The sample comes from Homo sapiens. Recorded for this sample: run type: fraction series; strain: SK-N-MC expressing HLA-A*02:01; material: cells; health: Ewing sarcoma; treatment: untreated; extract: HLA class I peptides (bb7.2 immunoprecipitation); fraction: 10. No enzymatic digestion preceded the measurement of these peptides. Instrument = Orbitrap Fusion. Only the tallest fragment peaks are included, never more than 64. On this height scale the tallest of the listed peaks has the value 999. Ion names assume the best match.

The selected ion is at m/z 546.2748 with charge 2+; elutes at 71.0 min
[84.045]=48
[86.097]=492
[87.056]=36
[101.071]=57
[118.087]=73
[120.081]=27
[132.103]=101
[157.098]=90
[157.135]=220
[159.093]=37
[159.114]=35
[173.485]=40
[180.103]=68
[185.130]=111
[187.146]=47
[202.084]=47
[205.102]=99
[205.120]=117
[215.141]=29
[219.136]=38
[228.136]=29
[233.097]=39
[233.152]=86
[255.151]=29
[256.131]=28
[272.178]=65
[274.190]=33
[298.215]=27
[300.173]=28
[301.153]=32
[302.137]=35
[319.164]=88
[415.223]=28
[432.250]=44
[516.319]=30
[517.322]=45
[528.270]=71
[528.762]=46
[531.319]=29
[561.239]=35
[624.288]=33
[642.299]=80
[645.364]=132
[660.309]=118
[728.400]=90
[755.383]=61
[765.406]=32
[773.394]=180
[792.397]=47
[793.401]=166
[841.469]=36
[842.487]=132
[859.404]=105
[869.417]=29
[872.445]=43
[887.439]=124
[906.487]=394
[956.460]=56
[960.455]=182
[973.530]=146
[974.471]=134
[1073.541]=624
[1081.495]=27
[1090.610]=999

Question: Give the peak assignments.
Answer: [(118.087, "y(1) +V"), (205.120, "y(2) +S"), (319.164, "y(3) +N"), (432.250, "y(4) +I"), (531.319, "y(5) +V"), (233.097, "b(2) +TM"), (561.239, "b(6)"), (660.309, "b(7) +V"), (773.394, "b(8) +I"), (887.439, "b(9) +N"), (974.471, "b(10) +S"), (301.153, "y(3)-18"), (302.137, "y(3)-17"), (415.223, "y(4)-17"), (642.299, "b(7)-18"), (755.383, "b(8)-18"), (956.460, "b(10)-18"), (205.102, "a(2)"), (86.097, "imm L/I"), (87.056, "imm N")]

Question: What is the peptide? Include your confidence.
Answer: TMGPSSVINSV, firm

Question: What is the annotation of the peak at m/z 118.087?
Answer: The annotation at m/z 118.087 is y(1), which stands for the last residue (V), charge 1+.

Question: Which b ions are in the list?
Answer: b2, b6, b7, b8, b9 and b10.